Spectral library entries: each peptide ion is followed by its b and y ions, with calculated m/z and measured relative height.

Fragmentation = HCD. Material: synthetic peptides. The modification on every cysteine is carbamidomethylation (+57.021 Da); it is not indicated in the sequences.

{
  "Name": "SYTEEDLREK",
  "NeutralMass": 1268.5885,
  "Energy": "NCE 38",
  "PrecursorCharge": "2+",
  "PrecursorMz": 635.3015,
  "mz": [147.113,251.103,276.155,330.687,352.150,395.209,432.257,459.730,510.254,545.341,591.786,660.367,789.410,918.453,994.448,1019.500],
  "abundance": [70,370,30,10,100,20,120,30,110,999,20,290,500,440,20,799],
  "assignment": ["y1","b2","y2","y5++","b3","y6++","y3","y7++","y8++","y4","y9++","y5","y6","y7","b8","y8"]
}

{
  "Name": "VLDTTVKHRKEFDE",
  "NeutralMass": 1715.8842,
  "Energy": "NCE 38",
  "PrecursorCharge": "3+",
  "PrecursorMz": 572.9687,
  "mz": [148.060,213.160,263.087,328.187,410.156,480.730,544.778,594.312,644.836,667.293,695.360,752.873,809.415,823.394,960.453,1088.548,1187.617,1288.664],
  "abundance": [150,210,90,60,20,60,200,150,250,90,509,999,460,220,599,400,130,50],
  "assignment": ["y1","b2","y2","b3","y3","y7++","y8++","y9++","y10++","y5","y11++","y12++","y13++","y6","y7","y8","y9","y10"]
}

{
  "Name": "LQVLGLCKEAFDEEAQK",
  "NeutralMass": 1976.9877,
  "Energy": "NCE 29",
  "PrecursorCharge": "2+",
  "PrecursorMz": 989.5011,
  "mz": [147.113,242.150,275.171,341.218,346.208,454.302,475.251,511.324,604.294,624.408,687.858,719.321,762.854,816.901,819.396,852.419,866.389,868.930,932.959,937.426,1041.576,1066.469,1112.613,1194.564,1259.682,1354.594,1374.709,1467.678,1524.700,1632.794,1637.784,1703.831,1736.852],
  "abundance": [190,999,180,929,320,70,160,180,330,100,80,190,290,140,539,80,280,679,160,300,160,340,220,270,150,619,270,160,889,160,410,150,210],
  "assignment": ["y1","b2","y2","b3","y3","b4","y4","b5","y5","b6","b12++","y6","y13++","b14++","y14++","b15++","y7","y15++","y16++","y8","b9","y9","b10","y10","b11","y11","b12","y12","y13","b14","y14","b15","y15"]
}